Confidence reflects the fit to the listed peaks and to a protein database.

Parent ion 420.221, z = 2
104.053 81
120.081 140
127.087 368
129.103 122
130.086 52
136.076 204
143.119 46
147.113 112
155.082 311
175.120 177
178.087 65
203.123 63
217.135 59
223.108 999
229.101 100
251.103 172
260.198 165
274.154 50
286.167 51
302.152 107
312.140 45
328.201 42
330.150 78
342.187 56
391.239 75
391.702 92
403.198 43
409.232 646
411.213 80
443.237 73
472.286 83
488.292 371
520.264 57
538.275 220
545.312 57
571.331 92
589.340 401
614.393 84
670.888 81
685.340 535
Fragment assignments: 147.113: y1 +K; 260.198: y2 +L; 391.239: y3 +M; 488.292: y4 +P; 589.340: y5 +T; 251.103: b2 +SY; 129.103: y1-H2O; 130.086: y1-NH3; 571.331: y5-H2O; 286.167: y5-H2O²⁺; 223.108: a2; 411.213: precursor-H2O²⁺; 229.101: internal PM; 312.140: internal TPM-H2O; 330.150: internal TPM; 342.187: internal PML; 443.237: internal TPML; 104.053: immonium M; 136.076: immonium Y
Top candidate: SYTPMLK (prob. 99%)
PTMs: none; Elemental formula: C38H62N8O11S; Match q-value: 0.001; Source protein: DNA mismatch repair protein MutS (mutS, A0A1M6BMV7); Protein positions: 3-9; Neutral mass: 838.427 Da; Specificity: one end was not made by the enzyme

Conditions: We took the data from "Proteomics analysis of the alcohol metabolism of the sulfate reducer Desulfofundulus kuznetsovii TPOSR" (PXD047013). Species sampled: Desulfofundulus sp. TPOSR. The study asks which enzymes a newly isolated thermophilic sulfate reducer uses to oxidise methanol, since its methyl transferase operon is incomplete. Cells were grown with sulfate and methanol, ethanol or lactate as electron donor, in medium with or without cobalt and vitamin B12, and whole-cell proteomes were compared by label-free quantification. Experimental condition: strain: TPOSR (DSM 110707); genome: GCF_011393055.1; material: cells; treatment: lactate (20 mM) as electron donor; time: mid-exponential phase. Protease: trypsin. Instrument = Orbitrap Exploris 480; fragmentation = HCD.